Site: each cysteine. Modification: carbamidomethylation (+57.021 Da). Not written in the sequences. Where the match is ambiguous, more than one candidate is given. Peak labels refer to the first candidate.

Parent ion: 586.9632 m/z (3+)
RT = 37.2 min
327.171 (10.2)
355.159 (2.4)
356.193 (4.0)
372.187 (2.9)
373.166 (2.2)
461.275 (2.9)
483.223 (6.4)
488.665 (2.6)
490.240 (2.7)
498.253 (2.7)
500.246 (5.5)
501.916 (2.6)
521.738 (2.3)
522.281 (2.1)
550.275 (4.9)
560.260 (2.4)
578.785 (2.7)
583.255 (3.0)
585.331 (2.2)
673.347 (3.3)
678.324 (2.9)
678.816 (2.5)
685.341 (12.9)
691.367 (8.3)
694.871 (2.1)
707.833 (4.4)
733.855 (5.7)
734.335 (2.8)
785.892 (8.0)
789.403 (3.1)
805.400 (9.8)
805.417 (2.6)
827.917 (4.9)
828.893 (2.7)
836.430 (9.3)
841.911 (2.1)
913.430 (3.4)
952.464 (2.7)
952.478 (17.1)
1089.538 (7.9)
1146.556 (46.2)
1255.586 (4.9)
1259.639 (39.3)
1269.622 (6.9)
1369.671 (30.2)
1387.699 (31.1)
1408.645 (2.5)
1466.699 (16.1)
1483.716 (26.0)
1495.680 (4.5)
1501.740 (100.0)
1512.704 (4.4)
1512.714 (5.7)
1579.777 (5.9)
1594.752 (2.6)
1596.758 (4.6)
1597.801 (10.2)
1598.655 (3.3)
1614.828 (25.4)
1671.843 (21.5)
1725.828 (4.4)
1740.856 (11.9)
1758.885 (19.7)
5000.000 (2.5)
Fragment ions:
- 1501.740: y13+
- 1146.556: y10+
- 1259.639: y11+
- 1387.699: y12+
- 1369.671: y12-H2O+
- 1483.716: y13-H2O+
- 1614.828: y14+
- 1671.843: y15+
- 1758.885: precursor+
- 952.478: y8+
- 685.341: y12-H2O++
- 1597.801: y14-NH3+
- 805.400: y7+
- 836.430: y15++
- 691.367: y6+
- 1089.538: y9+
- 483.223: b5-NH3+
- 500.246: b5+
- 827.917: y15-NH3++
- 356.193: LNQ internal
- 673.347: y6-H2O+
- 789.403: b8-H2O+
- 461.275: y4+
- 372.187: b4+
- 1594.752: b15-H2O+
- 355.159: b4-NH3+
First choice: SGLNQIGHFNTENVTK 0.99
Calculated mass: 1757.8697 Da; Precursor mass error: -1.1 ppm; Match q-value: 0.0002; Measured neutral mass: 1757.868 Da; Residues whose order the peaks leave open: T11-E12, N13-K16

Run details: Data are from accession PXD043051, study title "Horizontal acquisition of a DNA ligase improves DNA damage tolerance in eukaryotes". Organism(s): Adineta vaga. Conditions of this sample: material: whole animal soluble protein extract. The enzyme used for digestion was trypsin. Instrument used: timsTOF Pro.